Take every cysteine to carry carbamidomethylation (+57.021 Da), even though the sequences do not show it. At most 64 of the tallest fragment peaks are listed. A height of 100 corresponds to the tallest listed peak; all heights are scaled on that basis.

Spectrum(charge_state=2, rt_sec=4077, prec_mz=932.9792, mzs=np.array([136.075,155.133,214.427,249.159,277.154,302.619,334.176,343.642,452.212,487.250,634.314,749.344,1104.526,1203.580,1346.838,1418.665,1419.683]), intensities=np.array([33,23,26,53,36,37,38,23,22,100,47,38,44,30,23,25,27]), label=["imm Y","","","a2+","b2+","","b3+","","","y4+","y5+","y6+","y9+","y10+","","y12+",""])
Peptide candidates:
  YLGLSQVNQIDFPENK: 0.99
PTMs: none
Theoretical neutral mass: 1863.9367 Da
Mass error: +3.8 ppm
Intensity explained: 71%
Cleavages seen: 8 of 15
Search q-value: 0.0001
Taxon: Aspergillus brasiliensis
Measured neutral mass: 1863.944 Da

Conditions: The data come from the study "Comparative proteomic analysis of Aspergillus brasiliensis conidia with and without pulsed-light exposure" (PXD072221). Organism(s): Aspergillus brasiliensis CBS 101740. Conditions of this sample: strain: CBS 101740; material: conidia; treatment: pulsed light; dose: 1.24 J/cm2. Digestion enzyme: trypsin. These spectra were measured on Q Exactive HF.